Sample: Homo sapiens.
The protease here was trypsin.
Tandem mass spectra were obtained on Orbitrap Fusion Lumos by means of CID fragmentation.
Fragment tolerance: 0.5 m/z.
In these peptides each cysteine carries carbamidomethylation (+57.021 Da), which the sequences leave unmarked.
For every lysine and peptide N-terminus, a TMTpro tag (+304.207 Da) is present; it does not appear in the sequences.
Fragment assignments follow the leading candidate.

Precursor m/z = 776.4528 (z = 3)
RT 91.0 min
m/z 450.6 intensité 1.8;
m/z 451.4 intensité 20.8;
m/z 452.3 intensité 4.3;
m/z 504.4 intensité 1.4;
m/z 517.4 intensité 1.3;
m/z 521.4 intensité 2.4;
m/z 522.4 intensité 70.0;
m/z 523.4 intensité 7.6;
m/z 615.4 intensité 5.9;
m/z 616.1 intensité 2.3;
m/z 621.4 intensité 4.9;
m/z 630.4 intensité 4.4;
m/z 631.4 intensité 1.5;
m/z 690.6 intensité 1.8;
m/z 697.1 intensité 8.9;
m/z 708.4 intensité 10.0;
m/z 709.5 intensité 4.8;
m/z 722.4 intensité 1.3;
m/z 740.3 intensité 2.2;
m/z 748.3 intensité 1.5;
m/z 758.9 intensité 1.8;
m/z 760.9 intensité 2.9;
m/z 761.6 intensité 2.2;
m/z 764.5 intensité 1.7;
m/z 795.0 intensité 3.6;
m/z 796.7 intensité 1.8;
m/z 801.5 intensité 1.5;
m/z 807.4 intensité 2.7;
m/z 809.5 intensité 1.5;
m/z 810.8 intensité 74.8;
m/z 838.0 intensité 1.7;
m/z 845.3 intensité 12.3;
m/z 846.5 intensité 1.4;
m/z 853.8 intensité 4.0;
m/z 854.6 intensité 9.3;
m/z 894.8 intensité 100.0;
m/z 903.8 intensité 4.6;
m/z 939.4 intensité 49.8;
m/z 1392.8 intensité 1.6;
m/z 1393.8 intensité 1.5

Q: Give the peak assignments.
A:
| m/z | ion |
|---|---|
| 451.4 | y1 |
| 452.3 | y1 isotope |
| 522.4 | y2 |
| 523.4 | y2 isotope |
| 615.4 | b9^2+ |
| 621.4 | y3 |
| 630.4 | b3 |
| 631.4 | b3 isotope |
| 697.1 | b10^2+ |
| 708.4 | y4 |
| 760.9 | b11^2+ |
| 807.4 | y5 |
| 810.8 | b12^2+ |
| 845.3 | b13-18^2+ or b13-17^2+ |
| 853.8 | b13^2+ |
| 894.8 | b14-18^2+ |
| 939.4 | b15^2+ |
| 1392.8 | b10 |
| 1393.8 | b10 isotope |

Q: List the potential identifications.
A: VILPQTSDAYQVSVAK
Chance of being right: 0.99